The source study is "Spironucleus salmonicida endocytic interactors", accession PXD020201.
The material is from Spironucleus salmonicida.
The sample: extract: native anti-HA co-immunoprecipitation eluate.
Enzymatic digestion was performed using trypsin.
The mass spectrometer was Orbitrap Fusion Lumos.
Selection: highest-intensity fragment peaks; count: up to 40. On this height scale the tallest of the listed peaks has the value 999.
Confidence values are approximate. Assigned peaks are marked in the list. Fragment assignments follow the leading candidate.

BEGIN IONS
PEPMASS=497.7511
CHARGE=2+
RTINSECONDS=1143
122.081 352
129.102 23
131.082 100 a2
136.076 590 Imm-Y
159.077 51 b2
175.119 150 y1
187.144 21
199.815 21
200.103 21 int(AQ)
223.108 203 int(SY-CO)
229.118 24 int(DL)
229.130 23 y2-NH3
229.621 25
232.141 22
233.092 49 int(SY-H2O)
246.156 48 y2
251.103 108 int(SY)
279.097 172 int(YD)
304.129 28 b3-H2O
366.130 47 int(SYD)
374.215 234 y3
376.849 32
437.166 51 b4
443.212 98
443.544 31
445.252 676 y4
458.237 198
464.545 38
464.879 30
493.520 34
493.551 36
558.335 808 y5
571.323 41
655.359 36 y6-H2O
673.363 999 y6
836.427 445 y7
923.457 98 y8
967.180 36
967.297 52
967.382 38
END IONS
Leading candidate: ASYDLAQAR
P(correct): 0.99
PTMs: none
Chemical formula: C42H67N13O15
Calculated monoisotopic mass: 993.4880 Da
Precursor error: -0.3 ppm
Backbone bonds with an ion: 8 of 8
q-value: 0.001
From protein: serine--tRNA ligase (SS50377_12878, V6LS33)
Organism: Spironucleus salmonicida
Observed mass: 993.488 Da
Stretches of unproven order: none